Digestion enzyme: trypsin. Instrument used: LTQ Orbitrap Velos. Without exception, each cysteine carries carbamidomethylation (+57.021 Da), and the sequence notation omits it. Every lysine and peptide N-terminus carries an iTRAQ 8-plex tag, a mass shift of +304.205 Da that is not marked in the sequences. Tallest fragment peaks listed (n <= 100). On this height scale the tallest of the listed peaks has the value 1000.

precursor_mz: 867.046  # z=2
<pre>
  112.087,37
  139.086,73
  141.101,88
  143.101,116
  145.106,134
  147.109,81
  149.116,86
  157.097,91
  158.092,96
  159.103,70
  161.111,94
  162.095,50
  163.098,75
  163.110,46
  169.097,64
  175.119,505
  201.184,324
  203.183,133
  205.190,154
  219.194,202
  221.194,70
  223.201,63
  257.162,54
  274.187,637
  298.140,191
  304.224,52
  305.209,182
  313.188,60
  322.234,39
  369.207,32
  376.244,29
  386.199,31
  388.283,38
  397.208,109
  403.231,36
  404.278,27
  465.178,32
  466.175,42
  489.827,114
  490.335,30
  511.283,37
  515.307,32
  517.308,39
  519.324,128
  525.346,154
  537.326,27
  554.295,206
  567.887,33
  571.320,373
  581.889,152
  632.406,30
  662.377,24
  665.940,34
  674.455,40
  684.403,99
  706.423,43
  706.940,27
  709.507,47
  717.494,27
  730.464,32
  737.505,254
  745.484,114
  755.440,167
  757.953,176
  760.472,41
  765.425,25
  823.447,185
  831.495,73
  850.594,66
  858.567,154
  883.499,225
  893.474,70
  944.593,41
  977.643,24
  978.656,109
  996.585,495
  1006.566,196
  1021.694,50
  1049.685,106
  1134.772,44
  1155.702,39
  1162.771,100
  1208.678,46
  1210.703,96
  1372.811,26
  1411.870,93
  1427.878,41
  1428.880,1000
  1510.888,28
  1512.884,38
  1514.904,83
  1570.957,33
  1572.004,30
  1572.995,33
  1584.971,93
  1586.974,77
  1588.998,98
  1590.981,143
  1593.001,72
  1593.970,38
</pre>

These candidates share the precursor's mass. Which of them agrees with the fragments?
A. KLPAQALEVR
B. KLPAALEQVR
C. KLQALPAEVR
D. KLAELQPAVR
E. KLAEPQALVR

Answer: C, KLQALPAEVR.

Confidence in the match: 99%
Fragment assignments: 112.087 is immonium R-NH3 | 158.092 is y1-NH3 | 175.119 is y1 | 257.162 is y2-NH3 | 274.187 is y2 | 298.140 is PAE internal | 313.188 is LQA internal | 386.199 is y3-NH3 | 397.208 is PAEV internal | 403.231 is y3 | 554.295 is y5-NH3 | 571.320 is y5 | 581.889 is b5^2 | 665.940 is b7^2 | 684.403 is y6 | 709.507 is a1 | 730.464 is b8^2 | 737.505 is b1 | 755.440 is y7 | 850.594 is b2 | 883.499 is y8 | 978.656 is b3 | 996.585 is y9 | 1021.694 is a4 | 1049.685 is b4 | 1162.771 is b5